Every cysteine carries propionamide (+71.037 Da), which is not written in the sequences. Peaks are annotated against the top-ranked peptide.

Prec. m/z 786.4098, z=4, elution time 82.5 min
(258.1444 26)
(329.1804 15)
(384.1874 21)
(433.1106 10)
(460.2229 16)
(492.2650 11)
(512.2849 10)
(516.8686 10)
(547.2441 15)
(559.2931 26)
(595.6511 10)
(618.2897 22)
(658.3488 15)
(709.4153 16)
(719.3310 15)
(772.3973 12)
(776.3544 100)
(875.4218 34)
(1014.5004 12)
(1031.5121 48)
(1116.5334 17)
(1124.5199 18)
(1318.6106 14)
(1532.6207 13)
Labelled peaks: 258.1444 = b3 | 329.1804 = b4 | 384.1874 = internal-PSAQ | 460.2229 = b5 | 547.2441 = y4 | 559.2931 = b6 | 618.2897 = y5 | 658.3488 = b7 | 719.3310 = y6 | 772.3973 = b8 | 776.3544 = y7 | 875.4218 = y8 | 1014.5004 = y10-NH3 | 1031.5121 = y10 | 1116.5334 = b12
Top hit: SGLAMVVNGSAEPSAQLLVSSIGVVGTAEENR
Assignment confidence: high
Other contenders: none
Molecular formula: C132H224N38O48S | Theoretical neutral mass: 3141.5976 Da | Mass error: +4.0 ppm | Bonds covered: 13 of 31 | Neutral mass: 3141.610 Da | Order taken from the database: S1-L3, G9-E12, P13-I22, G23-V24, E29-R32

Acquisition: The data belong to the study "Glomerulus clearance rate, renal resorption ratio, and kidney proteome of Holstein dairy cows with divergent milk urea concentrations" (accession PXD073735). Material from Bos taurus was analysed. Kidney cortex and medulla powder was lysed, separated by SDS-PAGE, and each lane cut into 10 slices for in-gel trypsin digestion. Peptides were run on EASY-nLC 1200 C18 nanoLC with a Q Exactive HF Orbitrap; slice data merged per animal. Experimental condition: strain: German Holstein; material: kidney cortex and medulla; medium: total mixed ration, 15% crude protein. The enzyme used for digestion was trypsin. Instrument used: Q Exactive HF.